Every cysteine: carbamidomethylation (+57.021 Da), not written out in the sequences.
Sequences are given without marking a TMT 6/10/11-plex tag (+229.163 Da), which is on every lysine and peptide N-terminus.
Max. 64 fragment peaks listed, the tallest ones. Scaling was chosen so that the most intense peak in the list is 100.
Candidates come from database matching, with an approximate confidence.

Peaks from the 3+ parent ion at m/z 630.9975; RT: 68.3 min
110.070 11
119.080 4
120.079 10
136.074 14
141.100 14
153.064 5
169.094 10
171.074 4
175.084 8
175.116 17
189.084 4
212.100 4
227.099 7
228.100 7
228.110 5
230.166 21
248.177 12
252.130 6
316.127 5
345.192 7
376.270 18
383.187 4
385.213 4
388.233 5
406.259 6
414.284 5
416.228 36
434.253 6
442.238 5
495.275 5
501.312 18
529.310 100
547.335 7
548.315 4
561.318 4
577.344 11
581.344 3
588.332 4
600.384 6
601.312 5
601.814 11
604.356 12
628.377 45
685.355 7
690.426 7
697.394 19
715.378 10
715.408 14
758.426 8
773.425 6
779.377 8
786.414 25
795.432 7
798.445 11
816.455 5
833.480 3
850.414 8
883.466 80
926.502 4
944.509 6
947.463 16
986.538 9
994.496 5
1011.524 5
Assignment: DAIVSTQPAMM(ox)VNLR
Match confidence: 0.55
Other contenders: DAIVSTQPAM(ox)MVNLR (0.45)
Annotated peaks (first sequence): 175.12 = y1, 230.17 = intact tag, 345.19 = b1, 385.21 = y3-NH3, 388.23 = a2, 416.23 = b2, 501.31 = y4, 529.31 = b3, 600.38 = a4, 628.38 = b4, 697.39 = b5-H2O, 715.38 = y6-CH4SO, 715.41 = b5, 779.38 = y6, 786.41 = y7-CH4SO, 798.45 = b6-H2O, 816.46 = b6, 850.41 = y7, 883.47 = y8-CH4SO, 926.50 = b7-H2O, 944.51 = b7, 947.46 = y8, 1011.52 = y9-CH4SO

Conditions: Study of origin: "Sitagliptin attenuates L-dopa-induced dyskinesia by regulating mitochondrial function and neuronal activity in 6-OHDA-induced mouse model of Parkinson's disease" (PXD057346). Organism: Mus musculus. Sample conditions: run type: fraction series; material: striatum; mixed conditions: vehicle + L-dopa and sitagliptin + L-dopa; fraction: fraction 05. enzyme=trypsin. The fragmentation method was HCD, and the measurements were made on Orbitrap Exploris 240.